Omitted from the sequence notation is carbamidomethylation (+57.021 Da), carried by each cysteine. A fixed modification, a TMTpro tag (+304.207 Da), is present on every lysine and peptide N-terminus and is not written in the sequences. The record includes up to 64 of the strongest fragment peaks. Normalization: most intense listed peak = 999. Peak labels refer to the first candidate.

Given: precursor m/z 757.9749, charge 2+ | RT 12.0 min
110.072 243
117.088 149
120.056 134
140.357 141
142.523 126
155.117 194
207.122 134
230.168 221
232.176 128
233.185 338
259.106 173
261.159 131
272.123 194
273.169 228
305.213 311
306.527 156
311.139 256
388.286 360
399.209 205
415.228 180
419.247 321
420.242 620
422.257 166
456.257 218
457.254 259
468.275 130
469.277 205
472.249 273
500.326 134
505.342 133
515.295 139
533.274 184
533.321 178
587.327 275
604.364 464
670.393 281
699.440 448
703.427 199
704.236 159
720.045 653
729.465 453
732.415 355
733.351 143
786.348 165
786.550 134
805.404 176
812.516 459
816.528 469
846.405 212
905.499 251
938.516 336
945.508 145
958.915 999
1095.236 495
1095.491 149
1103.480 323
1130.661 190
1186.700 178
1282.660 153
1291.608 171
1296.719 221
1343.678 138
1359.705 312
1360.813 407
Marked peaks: y_3 = 699.440, y_4 = 812.516, b_1 = 420.242, b_2 = 533.321, b_3 = 604.364, b_4 = 703.427, b_5 = 816.528, tag ion = 305.213
Assignment: DIAVLFTK (98%)
Modifications: only the fixed ones
Chemical formula: C59[13C]14H121N11[15N]4O18
Calculated mass: 1513.9365 Da
Error: -0.8 ppm
Explained intensity: 19%
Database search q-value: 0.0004
Organism: Homo sapiens
Measured neutral mass: 1513.935 Da
Order taken from the database: F6-K8

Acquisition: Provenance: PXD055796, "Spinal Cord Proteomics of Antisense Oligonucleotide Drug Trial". The sample is from Homo sapiens. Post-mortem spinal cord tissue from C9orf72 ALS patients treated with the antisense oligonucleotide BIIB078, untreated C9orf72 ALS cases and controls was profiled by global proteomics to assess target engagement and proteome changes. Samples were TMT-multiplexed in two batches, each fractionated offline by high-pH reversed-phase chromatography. Conditions of this sample: run type: fraction series; material: spinal cord tissue; extract: high-pH reversed-phase peptide fraction; fraction: 28. Peptides were produced with trypsin as the protease. Instrument: Orbitrap Astral, HCD.